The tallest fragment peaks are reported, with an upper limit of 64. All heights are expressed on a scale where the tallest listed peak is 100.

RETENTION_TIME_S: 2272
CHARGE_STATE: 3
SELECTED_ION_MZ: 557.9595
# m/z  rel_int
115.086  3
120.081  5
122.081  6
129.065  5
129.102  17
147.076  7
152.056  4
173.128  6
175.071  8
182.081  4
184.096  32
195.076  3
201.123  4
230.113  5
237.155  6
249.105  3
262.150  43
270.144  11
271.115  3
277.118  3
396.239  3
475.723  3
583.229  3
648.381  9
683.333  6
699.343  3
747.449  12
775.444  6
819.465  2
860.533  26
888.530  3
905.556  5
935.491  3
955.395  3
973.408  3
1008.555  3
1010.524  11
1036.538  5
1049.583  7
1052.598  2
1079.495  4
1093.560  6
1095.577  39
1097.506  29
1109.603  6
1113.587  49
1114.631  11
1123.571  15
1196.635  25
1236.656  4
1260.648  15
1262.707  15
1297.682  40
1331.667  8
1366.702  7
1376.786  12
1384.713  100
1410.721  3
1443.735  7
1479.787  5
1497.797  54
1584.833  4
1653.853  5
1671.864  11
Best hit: SSLSTSTFKVTRDSR
Estimated confidence: confident
Modified residues: none
Formula: C69H118N22O26
Error: -1.2 ppm
Bond coverage: 8 of 14
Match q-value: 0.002
Organism: Homo sapiens
Observed mass: 1670.857 Da
Order taken from the database: F8-D13, S14-R15
Fragment ions:
| m/z | ion |
|---|---|
| 262.150 | y2 |
| 1008.555 | y8 |
| 1109.603 | y9 |
| 1196.635 | y10 |
| 1297.682 | y11 |
| 1384.713 | y12 |
| 1497.797 | y13 |
| 1584.833 | y14 |
| 175.071 | b2 |
| 1410.721 | b13 |
| 1366.702 | y12-H2O |
| 1479.787 | y13-H2O |
| 270.144 | b3-H2O |
| 147.076 | a2 |
| 1671.864 | parent |
| 173.128 | int(SL-CO) |
| 201.123 | int(SL) |
| 120.081 | Imm-F |

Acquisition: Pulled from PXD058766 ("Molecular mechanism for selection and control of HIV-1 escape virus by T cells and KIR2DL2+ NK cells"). The study covers Homo sapiens and Human immunodeficiency virus 1. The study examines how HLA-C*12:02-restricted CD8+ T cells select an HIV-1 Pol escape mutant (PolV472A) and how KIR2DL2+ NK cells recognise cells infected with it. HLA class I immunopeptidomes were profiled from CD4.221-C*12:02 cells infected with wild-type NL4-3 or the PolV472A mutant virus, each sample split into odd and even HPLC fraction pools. No protease was used to prepare these peptides. Instrument of acquisition: Q Exactive HF.